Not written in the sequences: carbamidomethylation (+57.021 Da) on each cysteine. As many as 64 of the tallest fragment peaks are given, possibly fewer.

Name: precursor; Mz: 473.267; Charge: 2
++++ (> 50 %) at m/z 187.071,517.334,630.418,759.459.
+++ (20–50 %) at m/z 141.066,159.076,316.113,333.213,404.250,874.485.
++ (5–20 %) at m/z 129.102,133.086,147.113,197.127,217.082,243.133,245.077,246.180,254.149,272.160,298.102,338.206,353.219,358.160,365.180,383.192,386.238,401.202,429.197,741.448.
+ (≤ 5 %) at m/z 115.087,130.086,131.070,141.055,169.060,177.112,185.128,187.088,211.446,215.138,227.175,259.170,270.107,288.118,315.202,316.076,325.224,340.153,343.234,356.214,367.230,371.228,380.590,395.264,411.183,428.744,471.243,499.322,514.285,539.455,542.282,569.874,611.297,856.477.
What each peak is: 147.113 is y(1), 246.180 is y(2), 333.213 is y(3), 404.250 is y(4), 517.334 is y(5), 259.170 is y(5)^2, 630.418 is y(6), 759.459 is y(7), 874.485 is y(8), 187.071 is b(2), 316.113 is b(3), 429.197 is b(4), 542.282 is b(5), 129.102 is y(1)-H2O, 130.086 is y(1)-NH3, 315.202 is y(3)-H2O, 386.238 is y(4)-H2O, 499.322 is y(5)-H2O, 741.448 is y(7)-H2O, 371.228 is y(7)-H2O^2, 856.477 is y(8)-H2O, 428.744 is y(8)-H2O^2, 169.060 is b(2)-H2O, 298.102 is b(3)-H2O, 411.183 is b(4)-H2O, 159.076 is a(2), 288.118 is a(3), 401.202 is a(4), 514.285 is a(5), 185.128 is int. LA, 215.138 is int. EI-CO, 217.082 is int. N[Deamidated]E-CO, 227.175 is int. IL, 243.133 is int. EI, 245.077 is int. N[Deamidated]E, 254.149 is int. LAS-H2O, 272.160 is int. LAS, 358.160 is int. N[Deamidated]EI, 471.243 is int. N[Deamidated]EIL
Sequences that fit: {"AN[Deamidated]EILASVK": "99%"}
Modified residues: deamidation on N2
Chemical formula: C41H72N10O15
Bond coverage: 8 of 8
From protein: Podocalyxin (PODXL, O00592)
Residues: 71-79
Protein's organism: Homo sapiens
Observed mass: 944.519 Da

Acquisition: Source organism: Homo sapiens. Protein digestion was performed with trypsin. Fragmentation was carried out by HCD.